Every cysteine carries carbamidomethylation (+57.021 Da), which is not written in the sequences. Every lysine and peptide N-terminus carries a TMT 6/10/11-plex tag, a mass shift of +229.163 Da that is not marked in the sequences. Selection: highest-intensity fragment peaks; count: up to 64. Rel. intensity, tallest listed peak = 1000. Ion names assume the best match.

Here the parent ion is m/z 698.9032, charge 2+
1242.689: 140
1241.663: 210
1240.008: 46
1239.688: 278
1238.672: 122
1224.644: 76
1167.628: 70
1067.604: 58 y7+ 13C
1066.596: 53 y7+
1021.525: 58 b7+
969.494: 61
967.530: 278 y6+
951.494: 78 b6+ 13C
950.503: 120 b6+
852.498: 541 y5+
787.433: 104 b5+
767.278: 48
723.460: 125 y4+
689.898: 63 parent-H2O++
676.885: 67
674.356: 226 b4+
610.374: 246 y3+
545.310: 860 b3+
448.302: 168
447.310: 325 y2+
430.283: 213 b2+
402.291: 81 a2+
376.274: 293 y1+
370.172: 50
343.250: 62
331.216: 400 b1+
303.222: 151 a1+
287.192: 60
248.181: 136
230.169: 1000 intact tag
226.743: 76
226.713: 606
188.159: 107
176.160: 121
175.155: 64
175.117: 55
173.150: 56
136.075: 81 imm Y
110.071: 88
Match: TVN[Deamidated]EIYAK (almost certain)
Calculated mass: 1395.8015 Da; Explained intensity: 66%; Bonds covered: 7 of 7; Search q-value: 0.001; Residues whose order the peaks leave open: none

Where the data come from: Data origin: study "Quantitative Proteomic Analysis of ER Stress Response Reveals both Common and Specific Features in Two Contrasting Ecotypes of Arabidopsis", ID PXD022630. The material is from Arabidopsis thaliana. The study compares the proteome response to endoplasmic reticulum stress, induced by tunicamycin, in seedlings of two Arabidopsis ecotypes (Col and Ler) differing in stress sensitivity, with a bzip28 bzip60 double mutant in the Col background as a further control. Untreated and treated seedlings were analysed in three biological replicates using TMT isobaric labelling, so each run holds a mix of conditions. Experimental condition: material: whole seedlings. The digesting enzyme was trypsin. How were the spectra acquired? On Q Exactive, using HCD.